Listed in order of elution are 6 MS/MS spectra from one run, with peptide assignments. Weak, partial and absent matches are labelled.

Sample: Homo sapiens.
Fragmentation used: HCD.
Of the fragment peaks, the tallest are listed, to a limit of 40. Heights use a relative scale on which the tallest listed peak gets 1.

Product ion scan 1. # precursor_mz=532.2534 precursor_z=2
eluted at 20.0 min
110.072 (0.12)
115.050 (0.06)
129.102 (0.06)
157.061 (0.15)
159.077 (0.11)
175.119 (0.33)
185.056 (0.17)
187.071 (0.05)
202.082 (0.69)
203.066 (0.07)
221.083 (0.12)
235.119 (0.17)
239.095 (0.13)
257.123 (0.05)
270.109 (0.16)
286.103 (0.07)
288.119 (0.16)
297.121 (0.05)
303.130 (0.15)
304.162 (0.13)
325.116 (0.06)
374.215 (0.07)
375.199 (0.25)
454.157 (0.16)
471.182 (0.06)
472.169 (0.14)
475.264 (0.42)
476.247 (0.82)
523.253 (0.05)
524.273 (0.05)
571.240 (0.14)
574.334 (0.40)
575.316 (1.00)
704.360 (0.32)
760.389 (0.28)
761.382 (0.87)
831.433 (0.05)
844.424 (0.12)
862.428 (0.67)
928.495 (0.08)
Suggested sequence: SNTGEVTAQ[+0.9840]R, high, 99%
Modified residues: deamidation on Q9 | Matched intensity: 72% | Bond coverage: 8 of 9 | Order taken from the database: S1-N2
Annotation:
175.119  y1
304.162  y2
375.199  y3
476.247  y4
575.316  y5
704.360  y6
761.382  y7
862.428  y8
202.082  b2
303.130  b3
844.424  y8-18
185.056  b2-17
286.103  b3-17
471.182  b5-18
472.169  b5-17
571.240  b6-17
523.253  precursor-18^2
159.077  TG internal
187.071  GE internal
270.109  TGE-18 internal
288.119  TGE internal

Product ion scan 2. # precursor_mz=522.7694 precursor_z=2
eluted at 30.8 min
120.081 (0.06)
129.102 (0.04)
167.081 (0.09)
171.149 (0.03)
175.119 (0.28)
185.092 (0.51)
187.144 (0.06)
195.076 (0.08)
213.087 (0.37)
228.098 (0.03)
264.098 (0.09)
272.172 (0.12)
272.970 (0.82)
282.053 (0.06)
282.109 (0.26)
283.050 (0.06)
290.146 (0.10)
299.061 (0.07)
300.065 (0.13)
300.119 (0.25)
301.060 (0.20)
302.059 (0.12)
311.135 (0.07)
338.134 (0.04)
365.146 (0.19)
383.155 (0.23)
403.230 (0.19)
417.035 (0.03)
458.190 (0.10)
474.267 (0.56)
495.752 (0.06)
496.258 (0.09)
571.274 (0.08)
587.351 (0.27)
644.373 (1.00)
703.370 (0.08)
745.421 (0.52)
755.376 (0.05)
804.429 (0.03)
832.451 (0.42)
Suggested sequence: DPSTGLALDR, high, 99%
Modified residues: none | Matched intensity: 66% | Bond coverage: 8 of 9 | Order taken from the database: D1-P2
Annotation:
175.119  y1
290.146  y2
403.230  y3
474.267  y4
587.351  y5
644.373  y6
745.421  y7
832.451  y8
213.087  b2
300.119  b3
458.190  b5
571.274  b6
195.076  b2-18
282.109  b3-18
383.155  b4-18
185.092  a2

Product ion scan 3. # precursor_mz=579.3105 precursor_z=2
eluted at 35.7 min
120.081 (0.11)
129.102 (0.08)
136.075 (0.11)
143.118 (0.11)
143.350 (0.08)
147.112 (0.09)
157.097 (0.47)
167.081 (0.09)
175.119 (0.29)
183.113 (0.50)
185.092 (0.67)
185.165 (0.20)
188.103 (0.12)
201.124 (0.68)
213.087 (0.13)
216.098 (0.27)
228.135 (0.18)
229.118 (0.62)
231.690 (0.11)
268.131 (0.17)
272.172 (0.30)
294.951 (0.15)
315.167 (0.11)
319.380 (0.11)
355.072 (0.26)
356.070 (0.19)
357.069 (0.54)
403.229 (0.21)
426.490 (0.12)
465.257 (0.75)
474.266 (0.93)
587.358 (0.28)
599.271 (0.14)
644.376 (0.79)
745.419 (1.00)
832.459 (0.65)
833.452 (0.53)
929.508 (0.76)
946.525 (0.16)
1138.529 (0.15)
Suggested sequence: LDPSTGLALDR, high, 99%
Modified residues: none | Matched intensity: 63% | Bond coverage: 8 of 10 | Order taken from the database: L1-D2, L9-D10
Annotation:
175.119  y1
403.229  y3
474.266  y4
587.358  y5
644.376  y6
745.419  y7
832.459  y8
929.508  y9
465.257  y9^2
229.118  b2
201.124  a2
157.097  PS-28 internal
167.081  PS-18 internal
185.092  PS internal
213.087  DP internal

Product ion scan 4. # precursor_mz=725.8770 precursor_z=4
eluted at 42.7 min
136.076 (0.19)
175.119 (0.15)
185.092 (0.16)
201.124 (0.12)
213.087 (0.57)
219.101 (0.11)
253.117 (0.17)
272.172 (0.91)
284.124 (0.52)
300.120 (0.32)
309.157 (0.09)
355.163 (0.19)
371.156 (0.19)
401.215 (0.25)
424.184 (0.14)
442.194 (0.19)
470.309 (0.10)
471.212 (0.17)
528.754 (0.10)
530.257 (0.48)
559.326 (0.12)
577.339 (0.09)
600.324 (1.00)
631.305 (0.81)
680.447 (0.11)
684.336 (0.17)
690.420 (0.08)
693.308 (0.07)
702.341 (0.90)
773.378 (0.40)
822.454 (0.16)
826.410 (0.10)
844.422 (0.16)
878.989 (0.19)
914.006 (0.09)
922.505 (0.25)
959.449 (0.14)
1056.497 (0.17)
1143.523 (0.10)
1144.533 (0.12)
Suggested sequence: RLSLPLTTNYRDNVISPDAAATEEPR via the M+1 peak, fairly high, 90%
Modified residues: none | Matched intensity: 78% | Bond coverage: 14 of 25 | Order taken from the database: R1-L4, P5-L6, T7-V14
Annotation:
175.119  y1
272.172  y2
401.215  y3
530.257  y4
631.305  y5
702.341  y6
773.378  y7
844.422  y8
959.449  y9
1056.497  y10
528.754  y10^2
1143.523  y11
470.309  b4
680.447  b6
822.454  b14^2
878.989  b15^2
922.505  b16^2
684.336  y6-18
826.410  y8-18
185.092  SP internal
201.124  LS internal
213.087  PD internal
284.124  PDA internal
300.120  SPD internal
355.163  PDAA internal
371.156  SPDA internal
136.076  imm(Y)
1144.533  y11 isotope

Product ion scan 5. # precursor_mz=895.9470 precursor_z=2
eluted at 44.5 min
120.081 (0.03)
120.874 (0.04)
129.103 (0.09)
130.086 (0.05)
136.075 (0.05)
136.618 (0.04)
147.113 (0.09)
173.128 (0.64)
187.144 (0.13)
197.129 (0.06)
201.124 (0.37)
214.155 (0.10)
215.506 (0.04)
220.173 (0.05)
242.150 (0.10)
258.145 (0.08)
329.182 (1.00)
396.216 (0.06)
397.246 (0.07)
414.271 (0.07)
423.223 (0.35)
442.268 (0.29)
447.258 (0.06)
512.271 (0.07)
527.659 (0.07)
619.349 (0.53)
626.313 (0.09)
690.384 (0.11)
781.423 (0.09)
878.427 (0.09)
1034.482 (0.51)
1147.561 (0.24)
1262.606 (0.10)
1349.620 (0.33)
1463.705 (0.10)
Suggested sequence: SIQISDINDN[+0.9840]APVFEK, low, 55%; or SIQISDIN[+0.9840]DNAPVFEK, low, 40%
Too few site-determining ions to place the modification firmly.
Annotation under the best match:
147.113  y1
423.223  y3
619.349  y5
690.384  y6
1034.482  y9
1147.561  y10
1262.606  y11
1349.620  y12
201.124  b2
329.182  b3
442.268  b4
129.103  y1-18
130.086  y1-17
258.145  y2-18
512.271  b5-17
626.313  b6-18
173.128  a2
414.271  a4
197.129  PV internal
214.155  IQ-28 internal
242.150  IQ internal
120.081  imm(F)

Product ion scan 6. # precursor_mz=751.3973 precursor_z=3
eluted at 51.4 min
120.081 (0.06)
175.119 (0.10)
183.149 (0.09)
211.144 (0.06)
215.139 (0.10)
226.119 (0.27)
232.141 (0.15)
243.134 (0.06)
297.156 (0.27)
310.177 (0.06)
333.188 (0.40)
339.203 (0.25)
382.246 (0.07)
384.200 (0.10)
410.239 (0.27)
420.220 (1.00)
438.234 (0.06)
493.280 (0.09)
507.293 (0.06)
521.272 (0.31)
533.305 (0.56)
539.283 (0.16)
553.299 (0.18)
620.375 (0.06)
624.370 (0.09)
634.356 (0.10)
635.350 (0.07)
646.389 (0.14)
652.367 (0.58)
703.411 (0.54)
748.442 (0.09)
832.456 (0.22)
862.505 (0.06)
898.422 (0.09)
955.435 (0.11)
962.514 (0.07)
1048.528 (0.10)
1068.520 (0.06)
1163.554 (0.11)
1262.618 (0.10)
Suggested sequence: Q[+0.9840]LPQALPIQVDSEEGLLSTGR, medium, 80%; or QLPQ[+0.9840]ALPIQVDSEEGLLSTGR, very low, 20%
Too few site-determining ions to place the modification firmly.
Annotation under the best match:
175.119  y1
232.141  y2
333.188  y3
420.220  y4
533.305  y5
646.389  y6
703.411  y7
832.456  y8
1048.528  y10
1163.554  y11
1262.618  y12
243.134  b2
539.283  b5
652.367  b6
862.505  b8
521.272  b5-18
634.356  b6-18
215.139  a2
624.370  a6
183.149  LP-28 internal
211.144  LP internal
226.119  PQ internal
297.156  PQA internal
339.203  LPQ internal
410.239  LPQA internal
507.293  PQALP internal
553.299  PIQVD internal
620.375  PQALPI internal